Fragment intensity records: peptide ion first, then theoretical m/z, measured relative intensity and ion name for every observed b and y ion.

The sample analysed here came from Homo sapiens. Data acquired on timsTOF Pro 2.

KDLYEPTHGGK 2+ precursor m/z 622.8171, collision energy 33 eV
261.156/0.343 = y3
357.213/0.761 = b3
398.215/0.433 = y4
596.315/0.702 = y6
725.358/0.911 = y7
847.420/0.358 = b7
888.421/1.000 = y8
984.479/0.403 = b8
1001.505/0.567 = y9
1116.532/0.149 = y10

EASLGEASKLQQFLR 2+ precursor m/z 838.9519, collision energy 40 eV
288.203/0.655 = y2
401.203/0.172 = b4
435.271/0.396 = y3
458.225/0.741 = b5
563.330/0.965 = y4
587.267/0.172 = b6
658.304/0.724 = b7
691.389/0.362 = y5
745.336/0.759 = b8
804.473/0.879 = y6
932.568/0.776 = y7
986.515/0.535 = b10
1019.600/0.207 = y8
1090.637/0.535 = y9
1114.574/0.689 = b11
1219.679/1.000 = y10
1242.632/0.414 = b12
1276.701/0.759 = y11
1389.785/0.207 = y12
1476.817/0.172 = y13

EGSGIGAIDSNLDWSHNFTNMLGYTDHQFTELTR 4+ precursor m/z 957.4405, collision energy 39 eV
331.125/0.236 = b4
444.209/0.679 = b5
501.230/0.217 = b6
516.267/0.377 = y8^2
572.267/0.208 = b7
619.341/0.396 = y5
624.304/1.000 = y10^2
685.352/0.330 = b8
705.836/0.434 = y11^2
734.347/0.745 = y12^2
766.409/0.604 = y6
790.889/0.226 = y13^2
894.468/0.189 = y7
963.954/0.094 = y16^2
1031.527/0.849 = y8
1037.489/0.264 = y17^2
1094.510/0.113 = y18^2
1146.554/0.236 = y9
1163.039/0.406 = y19^2
1206.556/0.368 = y20^2
1229.564/0.255 = b13
1357.109/0.330 = y22^2
1467.686/0.208 = y12
1470.672/0.198 = y24^2

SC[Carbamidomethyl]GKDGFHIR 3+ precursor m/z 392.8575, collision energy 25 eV
288.203/0.211 = y2
315.180/0.869 = y5^2
372.693/1.000 = y6^2
425.262/0.351 = y3
436.741/0.974 = y7^2
465.251/0.447 = y8^2
545.267/0.597 = y9^2
572.330/0.324 = y4
629.352/0.956 = y5
744.379/0.518 = y6
872.474/0.219 = y7
929.495/0.105 = y8